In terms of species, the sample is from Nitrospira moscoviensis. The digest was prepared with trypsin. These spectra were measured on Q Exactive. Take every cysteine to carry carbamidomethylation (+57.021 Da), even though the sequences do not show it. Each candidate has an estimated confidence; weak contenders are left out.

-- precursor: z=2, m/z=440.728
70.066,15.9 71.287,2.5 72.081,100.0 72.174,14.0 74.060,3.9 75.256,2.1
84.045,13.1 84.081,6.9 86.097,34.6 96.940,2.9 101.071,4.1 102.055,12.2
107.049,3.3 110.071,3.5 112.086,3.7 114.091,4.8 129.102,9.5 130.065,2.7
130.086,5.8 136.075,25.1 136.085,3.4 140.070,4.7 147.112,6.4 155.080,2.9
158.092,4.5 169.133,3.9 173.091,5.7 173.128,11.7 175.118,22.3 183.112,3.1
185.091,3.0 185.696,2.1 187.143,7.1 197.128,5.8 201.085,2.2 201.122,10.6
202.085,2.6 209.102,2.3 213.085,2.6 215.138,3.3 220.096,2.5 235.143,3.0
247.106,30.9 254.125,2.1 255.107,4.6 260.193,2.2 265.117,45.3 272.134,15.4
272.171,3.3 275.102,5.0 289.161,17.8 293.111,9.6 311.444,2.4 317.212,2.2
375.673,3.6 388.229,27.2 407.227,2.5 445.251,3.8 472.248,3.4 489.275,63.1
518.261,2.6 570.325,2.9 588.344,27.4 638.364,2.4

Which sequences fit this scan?
EYVTVNR, very high, 99%

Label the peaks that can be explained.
{"imm V": 72.081, "imm T": 74.060, "imm E-H2O": 84.045, "a1": 102.055, "imm R-NH3": 112.086, "imm Y": 136.075, "y1-NH3": 158.092, "internal VT-CO": 173.128, "y1": 175.118, "internal VT-H2O": 183.112, "internal VT": 201.122, "a2": 265.117, "y2-NH3": 272.134, "b2-H2O": 275.102, "y2": 289.161, "b2": 293.111, "y3": 388.229, "y4-NH3": 472.248, "y4": 489.275, "y5": 588.344}

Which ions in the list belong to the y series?
y1, y2, y3, y4 and y5.

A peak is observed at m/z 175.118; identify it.
The peak at m/z 175.118 belongs to y1, i.e. the last residue (R), charge 1+.

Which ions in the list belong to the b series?
b2.